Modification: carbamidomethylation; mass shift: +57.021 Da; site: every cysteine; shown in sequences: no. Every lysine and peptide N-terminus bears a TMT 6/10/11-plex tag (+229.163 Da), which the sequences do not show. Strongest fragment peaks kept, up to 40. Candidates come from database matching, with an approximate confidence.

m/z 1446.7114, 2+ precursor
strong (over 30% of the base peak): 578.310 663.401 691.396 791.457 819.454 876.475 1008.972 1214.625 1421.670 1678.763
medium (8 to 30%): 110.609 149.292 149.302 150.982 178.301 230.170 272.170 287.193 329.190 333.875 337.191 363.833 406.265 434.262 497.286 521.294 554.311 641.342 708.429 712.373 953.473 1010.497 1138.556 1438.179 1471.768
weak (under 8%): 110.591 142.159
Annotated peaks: 272.17: y2 +PR, 329.19: y3 +G, 497.29: y5 +PA, 554.31: y6 +G, 641.34: y7 +S, 712.37: y8 +A, 953.47: y11 +PSG, 1010.50: y12 +G, 1138.56: y13 +Q, 1421.67: y16 +PGE, 1678.76: y19 +P[+15.9949]GS, 1008.97: y23^2, 287.19: b1 +G, 434.26: b2 +F, 521.29: b3 +S, 578.31: b4 +G, 691.40: b5 +L, 819.45: b6 +Q, 876.48: b7 +G, 1214.63: b11, 406.27: a2, 663.40: a5, 791.46: a6, 1438.18: precursor-NH3^2, 230.17: cleaved tag
Plausible peptides:
1) GFSGLQGPPGSP[+15.9949]GSPGEQGPSGASGPAGPR (0.70)
Precursor neutral mass: 2891.408 Da

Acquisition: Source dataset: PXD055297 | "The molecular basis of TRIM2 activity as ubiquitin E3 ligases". Organisms in this study: Homo sapiens and Mus musculus. Sample conditions: method: TMT isobaric labelling, high pH reversed-phase fractionation, nanoLC-MS/MS DDA; fraction: fraction 10. The sample was digested using trypsin. The technique used to fragment the peptides was HCD.